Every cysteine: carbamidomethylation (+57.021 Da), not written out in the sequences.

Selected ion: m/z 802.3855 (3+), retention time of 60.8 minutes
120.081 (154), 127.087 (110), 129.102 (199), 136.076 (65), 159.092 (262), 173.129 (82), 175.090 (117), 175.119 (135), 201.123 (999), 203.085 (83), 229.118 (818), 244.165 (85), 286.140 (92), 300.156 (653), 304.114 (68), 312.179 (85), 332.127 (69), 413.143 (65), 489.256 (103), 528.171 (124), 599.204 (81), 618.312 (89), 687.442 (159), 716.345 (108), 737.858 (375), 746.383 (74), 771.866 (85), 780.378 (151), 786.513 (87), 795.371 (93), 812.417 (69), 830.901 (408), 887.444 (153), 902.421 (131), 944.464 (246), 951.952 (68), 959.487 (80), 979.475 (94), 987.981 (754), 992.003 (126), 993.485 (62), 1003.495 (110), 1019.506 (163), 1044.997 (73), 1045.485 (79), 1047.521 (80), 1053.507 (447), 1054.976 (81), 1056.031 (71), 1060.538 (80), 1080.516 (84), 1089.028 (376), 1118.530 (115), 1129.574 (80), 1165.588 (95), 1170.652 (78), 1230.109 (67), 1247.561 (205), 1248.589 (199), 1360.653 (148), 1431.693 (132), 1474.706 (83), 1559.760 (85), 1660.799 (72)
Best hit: DLAMSNLTQAIEDEQKEQWR [99%]
Molecular formula: C101H161N29O37S
Precursor mass error: +0.7 ppm
Bonds covered: 15 of 19
Precursor neutral mass: 2404.135 Da
Peak identities: 159.092 immonium W | 175.090 internal AM-28 | 175.119 y1 | 201.123 a2 | 203.085 internal AM | 229.118 b2 | 300.156 b3 | 489.256 y3 | 716.345 y11^2 | 746.383 y5 | 771.866 y12-17^2 | 780.378 y12^2 | 830.901 y13^2 | 887.444 y14^2 | 944.464 y15^2 | 979.475 y16-17^2 | 987.981 y16^2 | 1003.495 y7 | 1044.997 y17-17^2 | 1045.485 b10 | 1053.507 y17^2 | 1080.516 y18-17^2 | 1089.028 y18^2 | 1118.530 y8 | 1247.561 y9 | 1360.653 y10 | 1431.693 y11 | 1559.760 y12 | 1660.799 y13

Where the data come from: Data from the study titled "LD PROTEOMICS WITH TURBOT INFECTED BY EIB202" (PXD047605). The specimen is from Scophthalmus maximus. Turbot were injected intraperitoneally with PBS, live Edwardsiella piscicida EIB202, or inactivated EIB202 to test how immune stimulation changes the liver lipid droplet proteome. Liver lipid droplets were isolated 48 hours after injection and analysed by label-free quantitative proteomics. Sample details: material: liver lipid droplets; time: 48 hours post-injection; treatment: PBS injection (control). Digest: trypsin. Fragmentation was carried out by HCD, with Q Exactive HF as the instrument.